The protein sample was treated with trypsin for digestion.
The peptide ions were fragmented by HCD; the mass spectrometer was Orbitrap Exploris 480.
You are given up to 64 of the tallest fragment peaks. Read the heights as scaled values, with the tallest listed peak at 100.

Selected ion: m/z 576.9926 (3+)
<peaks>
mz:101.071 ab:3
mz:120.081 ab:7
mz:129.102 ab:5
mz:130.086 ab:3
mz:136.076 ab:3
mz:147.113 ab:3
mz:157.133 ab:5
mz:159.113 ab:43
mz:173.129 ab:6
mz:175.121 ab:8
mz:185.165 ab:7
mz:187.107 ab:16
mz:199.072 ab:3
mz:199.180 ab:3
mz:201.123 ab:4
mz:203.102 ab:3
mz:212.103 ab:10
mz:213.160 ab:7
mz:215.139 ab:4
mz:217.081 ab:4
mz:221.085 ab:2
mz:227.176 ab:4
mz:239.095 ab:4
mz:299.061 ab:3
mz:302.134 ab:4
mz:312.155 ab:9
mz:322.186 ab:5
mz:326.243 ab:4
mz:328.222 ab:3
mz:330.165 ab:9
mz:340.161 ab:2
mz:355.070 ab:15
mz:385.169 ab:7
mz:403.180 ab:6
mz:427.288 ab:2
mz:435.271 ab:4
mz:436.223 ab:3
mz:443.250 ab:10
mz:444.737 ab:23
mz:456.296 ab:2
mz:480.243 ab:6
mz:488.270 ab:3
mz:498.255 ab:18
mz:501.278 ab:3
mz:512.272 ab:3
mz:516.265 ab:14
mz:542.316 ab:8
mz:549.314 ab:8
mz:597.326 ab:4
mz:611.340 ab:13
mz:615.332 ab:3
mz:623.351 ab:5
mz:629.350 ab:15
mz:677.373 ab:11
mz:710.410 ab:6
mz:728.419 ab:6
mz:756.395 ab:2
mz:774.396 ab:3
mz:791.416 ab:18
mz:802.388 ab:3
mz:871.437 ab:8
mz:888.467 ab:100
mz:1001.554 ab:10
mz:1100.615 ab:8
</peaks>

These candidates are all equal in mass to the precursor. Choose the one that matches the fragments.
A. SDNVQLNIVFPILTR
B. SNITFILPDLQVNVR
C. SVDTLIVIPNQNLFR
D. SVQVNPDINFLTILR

C
Matched b and y ions by option: 1 for A, 1 for B, 17 for C and 2 for D.

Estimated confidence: near certain, 99%
Matched peaks: 101.071: immonium Q | 120.081: immonium F | 159.113: a2 | 175.121: y1 | 185.165: internal IV-CO | 187.107: b2 | 199.072: internal DT-H2O | 199.180: internal LI-CO | 212.103: internal PN | 213.160: internal IV | 215.139: internal TL | 217.081: internal DT | 227.176: internal LI | 302.134: b3 | 312.155: internal DTL-H2O | 322.186: y2 | 326.243: internal LIV | 328.222: internal TLI | 330.165: internal DTL | 340.161: internal PNQ | 385.169: b4-H2O | 403.180: b4 | 427.288: internal TLIV | 435.271: y3 | 436.223: y7-NH3++ | 443.250: internal DTLI | 444.737: y7++ | 488.270: a5 | 498.255: b5-H2O | 501.278: y8++ | 516.265: b5 | 549.314: y4 | 611.340: b6-H2O | 629.350: b6 | 677.373: y5 | 710.410: b7-H2O | 728.419: b7 | 774.396: y6-NH3 | 791.416: y6 | 871.437: y7-NH3 | 888.467: y7 | 1001.554: y8 | 1100.615: y9